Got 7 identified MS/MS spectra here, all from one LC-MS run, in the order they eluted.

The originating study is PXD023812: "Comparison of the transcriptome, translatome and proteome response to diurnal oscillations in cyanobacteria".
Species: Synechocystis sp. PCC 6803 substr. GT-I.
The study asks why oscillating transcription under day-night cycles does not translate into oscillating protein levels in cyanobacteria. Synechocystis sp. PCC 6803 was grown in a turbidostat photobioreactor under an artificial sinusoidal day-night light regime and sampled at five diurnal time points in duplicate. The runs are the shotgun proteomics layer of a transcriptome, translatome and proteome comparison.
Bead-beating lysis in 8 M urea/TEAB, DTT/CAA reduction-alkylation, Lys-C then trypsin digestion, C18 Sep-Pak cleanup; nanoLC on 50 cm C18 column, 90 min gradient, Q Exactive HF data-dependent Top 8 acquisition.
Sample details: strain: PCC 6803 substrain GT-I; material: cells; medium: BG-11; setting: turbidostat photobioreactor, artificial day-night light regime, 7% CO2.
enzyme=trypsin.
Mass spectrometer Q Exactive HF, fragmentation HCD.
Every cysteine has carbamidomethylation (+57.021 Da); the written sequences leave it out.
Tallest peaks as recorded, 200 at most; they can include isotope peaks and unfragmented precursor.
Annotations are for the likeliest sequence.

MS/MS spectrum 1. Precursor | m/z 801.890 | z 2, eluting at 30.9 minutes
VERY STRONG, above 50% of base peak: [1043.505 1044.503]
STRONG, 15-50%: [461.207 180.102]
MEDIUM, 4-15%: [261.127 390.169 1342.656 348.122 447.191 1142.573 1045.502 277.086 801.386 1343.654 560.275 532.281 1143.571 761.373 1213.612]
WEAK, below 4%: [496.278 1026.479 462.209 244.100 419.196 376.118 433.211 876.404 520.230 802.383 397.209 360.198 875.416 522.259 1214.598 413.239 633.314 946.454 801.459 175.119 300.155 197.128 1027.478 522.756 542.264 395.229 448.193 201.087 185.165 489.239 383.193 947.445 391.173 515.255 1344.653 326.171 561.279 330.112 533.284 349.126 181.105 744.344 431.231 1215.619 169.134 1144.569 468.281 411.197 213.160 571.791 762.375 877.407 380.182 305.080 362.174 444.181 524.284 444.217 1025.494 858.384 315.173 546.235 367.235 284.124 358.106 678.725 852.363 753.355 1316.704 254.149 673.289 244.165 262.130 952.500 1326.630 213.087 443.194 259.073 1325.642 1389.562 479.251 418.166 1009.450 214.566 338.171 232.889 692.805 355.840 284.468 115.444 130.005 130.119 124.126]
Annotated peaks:
m/z 175.12: y1
m/z 197.13: b2-CH4SO
m/z 201.09: internal EA
m/z 259.07: internal M(ox)E-H2O
m/z 261.13: b2
m/z 262.13: b2 M+1
m/z 277.09: internal M(ox)E
m/z 300.16: internal EAV
m/z 326.17: b3-CH4SO
m/z 330.11: internal M(ox)EA-H2O
m/z 348.12: internal M(ox)EA
m/z 349.13: internal M(ox)EA M+1
m/z 360.20: y3
m/z 362.17: a3
m/z 390.17: b3
m/z 391.17: b3 M+1
m/z 397.21: b4-CH4SO
m/z 411.20: internal PANQ
m/z 433.21: a4
m/z 443.19: b4-H2O
m/z 447.19: internal M(ox)EAV
m/z 448.19: internal M(ox)EAV M+1
m/z 461.21: b4
m/z 462.21: b4 M+1
m/z 496.28: b5-CH4SO
m/z 520.23: y4
m/z 522.26: y9++
m/z 522.76: y9++ M+1
m/z 524.28: internal PANQL
m/z 532.28: a5
m/z 533.28: a5 M+1
m/z 542.26: b5-H2O
m/z 560.28: b5
m/z 561.28: b5 M+1
m/z 571.79: y10++
m/z 633.31: y5
m/z 744.34: y6-NH3
m/z 761.37: y6
m/z 762.38: y6 M+1
m/z 858.38: y7-NH3
m/z 875.42: y7
m/z 946.45: y8
m/z 1026.48: y9-NH3
m/z 1027.48: y9-NH3 M+1
m/z 1043.51: y9
m/z 1044.50: y9 M+1
m/z 1045.50: y9 M+2
m/z 1142.57: y10
m/z 1143.57: y10 M+1
m/z 1144.57: y10 M+2
m/z 1213.61: y11
m/z 1342.66: y12
m/z 1343.65: y12 M+1
m/z 1344.65: y12 M+2
What it could be:
- IM(ox)EAVPANQLCGQR - confident
Calculated monoisotopic mass: 1601.7654 Da
Share of listed intensity explained: 83%
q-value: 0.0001

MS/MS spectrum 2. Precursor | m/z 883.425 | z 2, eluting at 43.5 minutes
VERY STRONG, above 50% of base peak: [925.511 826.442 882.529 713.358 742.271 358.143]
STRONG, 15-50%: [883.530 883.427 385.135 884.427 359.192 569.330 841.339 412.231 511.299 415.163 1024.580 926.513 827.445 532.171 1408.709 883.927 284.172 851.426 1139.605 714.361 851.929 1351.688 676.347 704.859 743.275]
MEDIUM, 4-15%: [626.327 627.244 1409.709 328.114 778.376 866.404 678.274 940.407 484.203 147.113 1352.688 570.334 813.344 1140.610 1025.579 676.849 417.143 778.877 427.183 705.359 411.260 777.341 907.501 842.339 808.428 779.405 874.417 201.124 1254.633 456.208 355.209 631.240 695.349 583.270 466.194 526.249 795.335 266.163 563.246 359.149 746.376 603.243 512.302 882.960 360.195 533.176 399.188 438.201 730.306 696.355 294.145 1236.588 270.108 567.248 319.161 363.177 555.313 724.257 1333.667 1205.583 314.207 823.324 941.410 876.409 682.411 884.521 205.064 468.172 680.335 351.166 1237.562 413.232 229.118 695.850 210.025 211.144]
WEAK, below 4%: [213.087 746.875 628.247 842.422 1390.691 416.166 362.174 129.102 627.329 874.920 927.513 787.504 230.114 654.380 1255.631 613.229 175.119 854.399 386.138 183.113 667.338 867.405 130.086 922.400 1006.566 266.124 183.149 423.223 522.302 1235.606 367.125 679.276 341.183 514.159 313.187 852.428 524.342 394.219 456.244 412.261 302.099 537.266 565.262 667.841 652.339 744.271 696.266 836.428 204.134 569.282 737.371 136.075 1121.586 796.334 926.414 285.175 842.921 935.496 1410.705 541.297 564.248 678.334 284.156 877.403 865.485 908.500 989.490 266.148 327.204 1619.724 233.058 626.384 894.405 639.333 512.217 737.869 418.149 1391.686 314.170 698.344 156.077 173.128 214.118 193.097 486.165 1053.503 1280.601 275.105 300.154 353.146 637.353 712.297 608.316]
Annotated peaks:
m/z 129.10: y1-H2O
m/z 130.09: y1-NH3
m/z 147.11: y1
m/z 173.13: internal IS-CO
m/z 183.11: a2
m/z 193.10: b2-H2O
m/z 201.12: internal IS
m/z 205.06: internal M(ox)G
m/z 213.09: internal PD
m/z 266.12: internal GAH
m/z 266.16: y2-H2O
m/z 270.11: internal GPD
m/z 284.17: y2
m/z 285.18: y2 M+1
m/z 294.15: b3-CH4SO
m/z 314.17: internal DVV
m/z 328.11: internal PDD
m/z 351.17: b4-CH4SO
m/z 355.21: y3
m/z 358.14: b3
m/z 359.15: b3 M+1
m/z 385.14: internal GPDD
m/z 386.14: internal GPDD M+1
m/z 394.22: y4-H2O
m/z 412.23: y4
m/z 413.23: y4 M+1
m/z 415.16: b4
m/z 416.17: b4 M+1
m/z 417.14: internal M(ox)GPD
m/z 418.15: internal M(ox)GPD M+1
m/z 427.18: internal PDDV
m/z 511.30: y5
m/z 512.22: b5
m/z 512.30: y5 M+1
m/z 526.25: internal PDDVV
m/z 563.25: b6-CH4SO
m/z 564.25: b6-CH4SO M+1
m/z 608.32: y6-H2O
m/z 626.33: y6
m/z 627.24: b6
m/z 627.33: y6 M+1
m/z 628.25: b6 M+1
m/z 639.33: internal PDDVVI
m/z 667.34: y13-H2O++
m/z 667.84: y13-H2O++ M+1
m/z 676.35: y13++
m/z 676.85: y13++ M+1
m/z 678.27: b7-CH4SO
m/z 679.28: b7-CH4SO M+1
m/z 695.35: y7-H2O
m/z 696.36: y7-H2O M+1
m/z 704.86: y14++
m/z 705.36: y14++ M+1
m/z 713.36: y7
m/z 714.36: y7 M+1
m/z 724.26: b7-H2O
m/z 742.27: b7
m/z 743.28: b7 M+1
m/z 746.38: y15-CH4SO++
m/z 746.88: y15-CH4SO++ M+1
m/z 777.34: b8-CH4SO
m/z 778.38: y15++
m/z 778.88: y15++ M+1
m/z 808.43: y8-H2O
m/z 813.34: a8
m/z 823.32: b8-H2O
m/z 826.44: y8
m/z 827.45: y8 M+1
m/z 841.34: b8
m/z 842.34: b8 M+1
m/z 851.43: precursor-CH4SO++
m/z 851.93: precursor-CH4SO++ M+1
m/z 852.43: precursor-CH4SO++ M+2
m/z 874.42: precursor-H2O++
m/z 874.92: precursor-H2O++ M+1
m/z 876.41: b9-CH4SO
m/z 883.43: precursor++
m/z 883.93: precursor++ M+1
m/z 884.43: precursor++ M+2
m/z 907.50: y9-H2O
m/z 908.50: y9-H2O M+1
m/z 922.40: b9-H2O
m/z 925.51: y9
m/z 926.51: y9 M+1
m/z 927.51: y9 M+2
m/z 940.41: b9
m/z 941.41: b9 M+1
m/z 989.49: b10-CH4SO
m/z 1006.57: y10-H2O
m/z 1024.58: y10
m/z 1025.58: y10 M+1
m/z 1121.59: y11-H2O
m/z 1139.61: y11
m/z 1140.61: y11 M+1
m/z 1254.63: y12
m/z 1255.63: y12 M+1
m/z 1333.67: y13-H2O
m/z 1351.69: y13
m/z 1352.69: y13 M+1
m/z 1390.69: y14-H2O
m/z 1391.69: y14-H2O M+1
m/z 1408.71: y14
m/z 1409.71: y14 M+1
m/z 1410.71: y14 M+2
m/z 1619.72: b16
What it could be:
- (pyro)-QVM(ox)GPDDVVISDVGAHK - confident
Calculated monoisotopic mass: 1764.8353 Da
Share of listed intensity explained: 72%
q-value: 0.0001

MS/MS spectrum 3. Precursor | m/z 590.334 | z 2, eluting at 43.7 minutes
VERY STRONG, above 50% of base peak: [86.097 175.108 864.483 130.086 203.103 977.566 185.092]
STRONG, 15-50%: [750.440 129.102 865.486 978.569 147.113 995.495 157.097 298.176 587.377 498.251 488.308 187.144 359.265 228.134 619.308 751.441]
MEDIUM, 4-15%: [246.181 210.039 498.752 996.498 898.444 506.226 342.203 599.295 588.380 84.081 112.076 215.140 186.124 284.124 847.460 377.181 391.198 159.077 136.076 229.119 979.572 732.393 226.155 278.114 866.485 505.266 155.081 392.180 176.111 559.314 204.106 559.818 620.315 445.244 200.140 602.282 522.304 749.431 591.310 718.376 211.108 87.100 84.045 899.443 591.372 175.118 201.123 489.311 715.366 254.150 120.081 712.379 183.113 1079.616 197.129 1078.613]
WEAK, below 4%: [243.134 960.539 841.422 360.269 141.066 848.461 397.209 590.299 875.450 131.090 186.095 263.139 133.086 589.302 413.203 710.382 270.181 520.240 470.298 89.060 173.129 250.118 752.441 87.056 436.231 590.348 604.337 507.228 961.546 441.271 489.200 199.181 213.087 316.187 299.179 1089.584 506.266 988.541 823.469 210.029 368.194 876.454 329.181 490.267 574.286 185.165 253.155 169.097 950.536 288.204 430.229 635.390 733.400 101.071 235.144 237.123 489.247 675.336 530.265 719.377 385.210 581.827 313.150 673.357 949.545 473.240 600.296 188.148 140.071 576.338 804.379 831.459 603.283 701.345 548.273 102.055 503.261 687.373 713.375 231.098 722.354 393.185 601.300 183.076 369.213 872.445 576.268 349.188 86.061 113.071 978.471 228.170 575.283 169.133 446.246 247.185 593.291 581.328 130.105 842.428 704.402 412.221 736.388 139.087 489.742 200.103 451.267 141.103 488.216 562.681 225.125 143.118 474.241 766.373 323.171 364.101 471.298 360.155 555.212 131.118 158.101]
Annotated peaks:
m/z 84.05: E-H2O immonium
m/z 84.08: K-NH3 immonium
m/z 86.10: L/I immonium
m/z 87.06: N immonium
m/z 87.10: L/I immonium M+1
m/z 102.06: E immonium
m/z 129.10: y1-H2O
m/z 130.09: y1-NH3
m/z 130.11: y1-H2O M+1
m/z 131.09: y1-NH3 M+1
m/z 136.08: Y immonium
m/z 147.11: y1
m/z 175.11: a2
m/z 176.11: a2 M+1
m/z 185.09: b2-H2O
m/z 186.10: b2-H2O M+1
m/z 187.14: internal TL-CO
m/z 188.15: internal TL-CO M+1
m/z 197.13: internal TL-H2O
m/z 200.14: internal LN-CO
m/z 201.12: internal VE-CO
m/z 203.10: b2
m/z 204.11: b2 M+1
m/z 211.11: internal VE-H2O
m/z 215.14: internal TL
m/z 225.13: internal EL-H2O
m/z 228.13: internal LN
m/z 228.17: y2-H2O
m/z 229.12: internal VE
m/z 235.14: internal YV-CO
m/z 243.13: internal EL
m/z 246.18: y2
m/z 247.19: y2 M+1
m/z 250.12: internal NY-CO
m/z 263.14: internal YV
m/z 278.11: internal NY
m/z 298.18: b3-H2O
m/z 299.18: b3-H2O M+1
m/z 316.19: b3
m/z 329.18: internal TLN
m/z 342.20: internal VEL
m/z 359.27: y3
m/z 360.27: y3 M+1
m/z 377.18: internal NYV
m/z 391.20: internal LNY
m/z 392.18: internal YVE
m/z 393.19: internal YVE M+1
m/z 412.22: b4-H2O
m/z 413.20: b4-NH3
m/z 430.23: b4
m/z 441.27: internal VELV
m/z 470.30: y4-H2O
m/z 471.30: y4-H2O M+1
m/z 488.31: y4
m/z 489.31: y4 M+1
m/z 490.27: internal LNYV
m/z 505.27: internal YVEL
m/z 506.23: internal NYVE
m/z 506.27: internal YVEL M+1
m/z 507.23: internal NYVE M+1
m/z 576.27: b5-NH3
m/z 581.33: precursor-H2O++
m/z 581.83: precursor-NH3++
m/z 587.38: y5
m/z 588.38: y5 M+1
m/z 593.29: b5
m/z 675.34: b6-NH3
m/z 750.44: y6
m/z 751.44: y6 M+1
m/z 752.44: y6 M+2
m/z 804.38: b7-NH3
m/z 847.46: y7-NH3
m/z 848.46: y7-NH3 M+1
m/z 864.48: y7
m/z 865.49: y7 M+1
m/z 866.49: y7 M+2
m/z 960.54: y8-NH3
m/z 961.55: y8-NH3 M+1
m/z 977.57: y8
m/z 978.57: y8 M+1
m/z 979.57: y8 M+2
m/z 1078.61: y9
m/z 1079.62: y9 M+1
What it could be:
- TTLNYVELVK - confident
Calculated monoisotopic mass: 1178.6547 Da
Share of listed intensity explained: 72%
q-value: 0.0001

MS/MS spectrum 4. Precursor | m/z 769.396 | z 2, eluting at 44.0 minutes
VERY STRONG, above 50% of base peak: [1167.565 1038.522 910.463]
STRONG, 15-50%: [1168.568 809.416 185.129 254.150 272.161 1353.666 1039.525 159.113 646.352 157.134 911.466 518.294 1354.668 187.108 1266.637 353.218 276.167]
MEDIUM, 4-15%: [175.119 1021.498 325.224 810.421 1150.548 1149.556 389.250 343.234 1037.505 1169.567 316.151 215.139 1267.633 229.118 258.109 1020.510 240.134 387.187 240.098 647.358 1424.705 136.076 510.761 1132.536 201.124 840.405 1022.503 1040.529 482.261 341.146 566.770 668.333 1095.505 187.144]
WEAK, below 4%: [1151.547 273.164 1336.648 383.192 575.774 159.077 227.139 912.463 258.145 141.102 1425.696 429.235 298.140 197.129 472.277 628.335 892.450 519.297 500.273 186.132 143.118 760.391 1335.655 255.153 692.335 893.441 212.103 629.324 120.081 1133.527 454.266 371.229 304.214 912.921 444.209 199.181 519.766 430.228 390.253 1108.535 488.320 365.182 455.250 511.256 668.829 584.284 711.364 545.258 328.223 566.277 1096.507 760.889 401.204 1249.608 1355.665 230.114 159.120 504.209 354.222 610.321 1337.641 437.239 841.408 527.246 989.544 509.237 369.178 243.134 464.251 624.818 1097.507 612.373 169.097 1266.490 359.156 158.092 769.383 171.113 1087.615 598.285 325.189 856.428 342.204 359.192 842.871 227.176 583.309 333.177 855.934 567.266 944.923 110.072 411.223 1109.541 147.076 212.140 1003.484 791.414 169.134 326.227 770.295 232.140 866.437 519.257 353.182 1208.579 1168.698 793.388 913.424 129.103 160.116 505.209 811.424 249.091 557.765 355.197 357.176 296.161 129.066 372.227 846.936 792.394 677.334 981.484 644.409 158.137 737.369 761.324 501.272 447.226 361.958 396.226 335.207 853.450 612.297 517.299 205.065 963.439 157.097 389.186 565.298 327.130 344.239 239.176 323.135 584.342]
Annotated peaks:
m/z 136.08: Y immonium
m/z 157.13: a2
m/z 158.09: y1-NH3
m/z 158.14: a2 M+1
m/z 159.08: internal AS
m/z 159.11: internal SV-CO
m/z 160.12: internal SV-CO M+1
m/z 169.10: internal SV-H2O
m/z 175.12: y1
m/z 185.13: b2
m/z 186.13: b2 M+1
m/z 187.11: internal SV
m/z 187.14: internal LT-CO
m/z 197.13: internal LT-H2O
m/z 201.12: internal VE-CO
m/z 212.10: internal QT-H2O
m/z 215.14: internal LT
m/z 229.12: internal VE
m/z 230.11: internal QT
m/z 240.10: internal EQ-H2O
m/z 240.13: internal ASV-H2O
m/z 243.13: internal EL
m/z 254.15: b3-H2O
m/z 255.15: b3-H2O M+1
m/z 258.11: internal EQ
m/z 258.15: internal ASV
m/z 272.16: b3
m/z 273.16: b3 M+1
m/z 276.17: y2
m/z 298.14: internal SVE-H2O
m/z 316.15: internal SVE
m/z 341.15: internal EQT-H2O
m/z 343.23: a4
m/z 344.24: a4 M+1
m/z 353.22: b4-H2O
m/z 354.22: b4-H2O M+1
m/z 357.18: internal VEQ
m/z 359.16: internal EQT
m/z 371.23: b4
m/z 372.23: y3-NH3
m/z 387.19: internal ASVE
m/z 389.25: y3
m/z 390.25: y3 M+1
m/z 444.21: internal SVEQ
m/z 447.23: y7-NH3++
m/z 472.28: a5
m/z 482.26: b5-H2O
m/z 500.27: b5
m/z 501.27: b5 M+1
m/z 510.76: y8-H2O++
m/z 511.26: y8-NH3++
m/z 518.29: y4
m/z 519.30: y4 M+1
m/z 519.77: y8++
m/z 575.77: y9-NH3++
m/z 584.28: y9++
m/z 610.32: b6-H2O
m/z 624.82: y10-H2O++
m/z 628.34: b6
m/z 629.32: y5-NH3
m/z 646.35: y5
m/z 647.36: y5 M+1
m/z 668.33: y11-H2O++
m/z 668.83: y11-H2O++ M+1
m/z 677.33: y11++
m/z 711.36: b7-H2O
m/z 760.39: precursor-H2O++
m/z 760.89: precursor-H2O++ M+1
m/z 792.39: y6-NH3
m/z 809.42: y6
m/z 810.42: y6 M+1
m/z 811.42: y6 M+2
m/z 892.45: b8
m/z 893.44: y7-NH3
m/z 910.46: y7
m/z 911.47: y7 M+1
m/z 912.46: y7 M+2
m/z 1020.51: b9
m/z 1021.50: y8-NH3
m/z 1022.50: y8-NH3 M+1
m/z 1038.52: y8
m/z 1039.53: y8 M+1
m/z 1040.53: y8 M+2
m/z 1150.55: y9-NH3
m/z 1151.55: y9-NH3 M+1
m/z 1167.57: y9
m/z 1168.57: y9 M+1
m/z 1169.57: y9 M+2
m/z 1249.61: y10-NH3
m/z 1266.64: y10
m/z 1267.63: y10 M+1
m/z 1335.66: y11-H2O
m/z 1336.65: y11-NH3
m/z 1337.64: y11-NH3 M+1
m/z 1353.67: y11
m/z 1354.67: y11 M+1
m/z 1355.67: y11 M+2
m/z 1424.71: y12
What it could be:
- LASVEQTYQELTR - confident
Calculated monoisotopic mass: 1536.7784 Da
Share of listed intensity explained: 85%
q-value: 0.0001

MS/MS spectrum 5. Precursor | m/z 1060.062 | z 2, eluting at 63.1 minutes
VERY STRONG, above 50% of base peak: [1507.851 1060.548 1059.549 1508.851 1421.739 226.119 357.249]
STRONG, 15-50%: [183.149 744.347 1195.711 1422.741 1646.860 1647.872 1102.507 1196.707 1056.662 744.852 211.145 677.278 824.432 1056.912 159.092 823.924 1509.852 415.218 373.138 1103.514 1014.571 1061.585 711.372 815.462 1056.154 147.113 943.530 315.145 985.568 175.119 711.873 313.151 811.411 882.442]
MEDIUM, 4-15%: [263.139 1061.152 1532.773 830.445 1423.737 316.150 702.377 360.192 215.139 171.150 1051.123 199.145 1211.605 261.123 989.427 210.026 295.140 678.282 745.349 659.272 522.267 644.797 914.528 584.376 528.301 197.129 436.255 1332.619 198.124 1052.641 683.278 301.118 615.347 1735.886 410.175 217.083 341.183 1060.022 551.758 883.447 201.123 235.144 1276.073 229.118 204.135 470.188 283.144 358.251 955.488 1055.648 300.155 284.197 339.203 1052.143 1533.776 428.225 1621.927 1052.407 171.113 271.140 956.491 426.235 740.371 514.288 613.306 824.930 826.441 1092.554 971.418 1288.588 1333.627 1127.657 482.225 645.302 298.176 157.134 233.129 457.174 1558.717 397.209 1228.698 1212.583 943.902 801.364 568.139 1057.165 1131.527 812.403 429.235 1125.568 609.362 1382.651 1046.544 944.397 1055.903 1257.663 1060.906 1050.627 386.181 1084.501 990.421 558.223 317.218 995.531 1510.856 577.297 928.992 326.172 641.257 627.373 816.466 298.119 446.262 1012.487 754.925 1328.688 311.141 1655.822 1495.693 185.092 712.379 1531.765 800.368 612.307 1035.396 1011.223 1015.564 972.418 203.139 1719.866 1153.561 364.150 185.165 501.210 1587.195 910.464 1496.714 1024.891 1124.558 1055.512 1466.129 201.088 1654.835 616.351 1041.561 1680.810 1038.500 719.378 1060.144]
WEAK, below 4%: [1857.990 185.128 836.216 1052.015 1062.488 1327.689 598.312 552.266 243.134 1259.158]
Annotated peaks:
m/z 147.11: y1
m/z 204.14: y2
m/z 235.14: a2
m/z 263.14: b2
m/z 360.19: b3
m/z 429.24: y4-NH3
m/z 446.26: y4
m/z 711.37: y12++
m/z 711.87: y12++ M+1
m/z 712.38: y12++ M+2
m/z 719.38: y6
m/z 823.92: y14++
m/z 824.43: y14++ M+1
m/z 824.93: y14++ M+2
m/z 882.44: y7
m/z 883.45: y7 M+1
m/z 928.99: y16++
m/z 1124.56: y9
m/z 1125.57: y9 M+1
m/z 1211.61: y10
m/z 1421.74: y12
m/z 1422.74: y12 M+1
m/z 1423.74: y12 M+2
m/z 1532.77: y13-NH3
m/z 1533.78: y13-NH3 M+1
m/z 1646.86: y14
m/z 1647.87: y14 M+1
What it could be:
- YVPIPQPLSLEYICLEGK - fairly confident
Calculated monoisotopic mass: 2118.1071 Da
Share of listed intensity explained: 18%
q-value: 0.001

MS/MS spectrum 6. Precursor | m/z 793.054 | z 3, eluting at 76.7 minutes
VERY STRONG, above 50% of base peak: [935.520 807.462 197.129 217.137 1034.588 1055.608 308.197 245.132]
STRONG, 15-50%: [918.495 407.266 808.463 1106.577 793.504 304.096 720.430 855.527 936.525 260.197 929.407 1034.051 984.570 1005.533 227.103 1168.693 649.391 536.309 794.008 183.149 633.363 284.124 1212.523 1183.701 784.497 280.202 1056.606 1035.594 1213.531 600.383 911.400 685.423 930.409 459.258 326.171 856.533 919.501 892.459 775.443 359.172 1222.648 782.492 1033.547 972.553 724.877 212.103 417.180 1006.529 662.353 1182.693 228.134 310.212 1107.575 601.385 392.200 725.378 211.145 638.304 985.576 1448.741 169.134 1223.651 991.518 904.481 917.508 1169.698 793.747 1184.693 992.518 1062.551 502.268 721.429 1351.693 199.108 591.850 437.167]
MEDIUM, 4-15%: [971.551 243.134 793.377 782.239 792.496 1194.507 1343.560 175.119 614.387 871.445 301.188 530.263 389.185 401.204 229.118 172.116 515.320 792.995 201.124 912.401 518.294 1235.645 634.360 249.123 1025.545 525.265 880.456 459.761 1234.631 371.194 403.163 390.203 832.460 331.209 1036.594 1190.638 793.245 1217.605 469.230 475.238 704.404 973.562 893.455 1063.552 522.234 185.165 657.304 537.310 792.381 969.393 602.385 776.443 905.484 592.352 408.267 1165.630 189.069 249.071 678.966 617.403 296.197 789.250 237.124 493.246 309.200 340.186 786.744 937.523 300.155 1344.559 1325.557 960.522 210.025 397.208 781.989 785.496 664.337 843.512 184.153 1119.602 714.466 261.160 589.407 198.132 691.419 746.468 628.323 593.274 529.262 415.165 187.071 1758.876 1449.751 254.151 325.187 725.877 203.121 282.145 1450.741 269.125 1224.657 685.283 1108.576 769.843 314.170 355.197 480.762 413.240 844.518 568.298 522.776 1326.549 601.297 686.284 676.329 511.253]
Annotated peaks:
m/z 217.14: a2
m/z 245.13: b2
m/z 260.20: y2
m/z 284.12: internal PEG
m/z 314.17: internal ALE
m/z 359.17: internal MVQ
m/z 390.20: internal LEF
m/z 392.20: b3
m/z 401.20: internal SALE
m/z 407.27: y3
m/z 408.27: y3 M+1
m/z 415.17: internal PEGM
m/z 417.18: internal EGMV
m/z 437.17: internal TYGD
m/z 459.26: y8-H2O++
m/z 459.76: y8-H2O++ M+1
m/z 475.24: b4-H2O
m/z 493.25: b4
m/z 518.29: y4-H2O
m/z 536.31: y4
m/z 537.31: y4 M+1
m/z 638.30: b5-H2O
m/z 649.39: y5
m/z 720.43: y6
m/z 721.43: y6 M+1
m/z 724.88: y13++
m/z 725.38: y13++ M+1
m/z 725.88: y13++ M+2
m/z 807.46: y7
m/z 808.46: y7 M+1
m/z 911.40: b8-H2O
m/z 912.40: b8-H2O M+1
m/z 917.51: y8-H2O
m/z 918.50: y8-NH3
m/z 919.50: y8-NH3 M+1
m/z 929.41: b8
m/z 930.41: b8 M+1
m/z 935.52: y8
m/z 936.53: y8 M+1
m/z 937.52: y8 M+2
m/z 1034.59: y9
m/z 1035.59: y9 M+1
m/z 1036.59: y9 M+2
m/z 1165.63: y10
m/z 1194.51: b11-H2O
m/z 1212.52: b11
m/z 1213.53: b11 M+1
m/z 1222.65: y11
m/z 1223.65: y11 M+1
m/z 1224.66: y11 M+2
m/z 1325.56: b12-H2O
m/z 1326.55: b12-H2O M+1
m/z 1343.56: b12
m/z 1344.56: b12 M+1
m/z 1351.69: y12
m/z 1448.74: y13
m/z 1449.75: y13 M+1
What it could be:
- MLFTYGDTPEGMVQSALEFIK - confident
Calculated monoisotopic mass: 2376.1382 Da
Share of listed intensity explained: 40%
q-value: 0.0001

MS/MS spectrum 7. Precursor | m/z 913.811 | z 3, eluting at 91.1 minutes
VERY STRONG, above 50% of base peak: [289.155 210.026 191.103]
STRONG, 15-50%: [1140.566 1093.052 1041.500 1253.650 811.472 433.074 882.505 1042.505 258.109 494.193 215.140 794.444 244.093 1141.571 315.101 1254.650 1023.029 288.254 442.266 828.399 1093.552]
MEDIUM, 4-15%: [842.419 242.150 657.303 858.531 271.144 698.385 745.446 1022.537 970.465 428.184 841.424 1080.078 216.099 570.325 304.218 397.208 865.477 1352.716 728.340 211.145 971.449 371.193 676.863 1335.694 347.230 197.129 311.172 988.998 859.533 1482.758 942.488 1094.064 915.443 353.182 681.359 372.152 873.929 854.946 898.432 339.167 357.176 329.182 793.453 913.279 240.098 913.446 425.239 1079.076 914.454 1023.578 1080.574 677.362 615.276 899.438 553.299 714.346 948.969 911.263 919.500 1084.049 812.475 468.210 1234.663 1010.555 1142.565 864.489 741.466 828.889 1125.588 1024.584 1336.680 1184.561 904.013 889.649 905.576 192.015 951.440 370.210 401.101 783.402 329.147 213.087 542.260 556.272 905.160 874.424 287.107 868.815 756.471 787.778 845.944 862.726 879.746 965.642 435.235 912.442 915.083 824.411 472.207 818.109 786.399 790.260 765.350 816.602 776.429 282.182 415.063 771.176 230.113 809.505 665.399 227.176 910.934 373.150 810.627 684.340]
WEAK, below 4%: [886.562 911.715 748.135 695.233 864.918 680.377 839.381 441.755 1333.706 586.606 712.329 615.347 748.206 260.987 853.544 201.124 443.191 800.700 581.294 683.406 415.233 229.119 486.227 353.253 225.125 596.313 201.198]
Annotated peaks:
m/z 191.10: y2
m/z 216.10: b2
m/z 311.17: b3-H2O
m/z 329.15: internal AQE
m/z 329.18: b3
m/z 339.17: internal QVE-H2O
m/z 353.18: internal QEL-H2O
m/z 357.18: internal QVE
m/z 370.21: internal LQQ
m/z 371.19: internal QEL
m/z 372.15: internal QDQ
m/z 425.24: b4-NH3
m/z 442.27: b4
m/z 443.19: internal AQDQ
m/z 472.21: internal DQVE
m/z 553.30: b5-NH3
m/z 570.33: b5
m/z 680.38: b6-H2O
m/z 681.36: b6-NH3
m/z 698.39: b6
m/z 793.45: b7-H2O
m/z 794.44: b7-NH3
m/z 811.47: b7
m/z 812.48: b7 M+1
m/z 864.49: b8-H2O
m/z 865.48: b8-NH3
m/z 882.51: b8
m/z 942.49: y9-H2O
m/z 1010.56: b9
m/z 1125.59: b10
m/z 1253.65: b11
m/z 1254.65: b11 M+1
m/z 1335.69: b12-NH3
m/z 1352.72: b12
What it could be:
- QSLLQQLAQDQVEQVANTAQELLTA - confident
Calculated monoisotopic mass: 2738.4087 Da
Share of listed intensity explained: 24%
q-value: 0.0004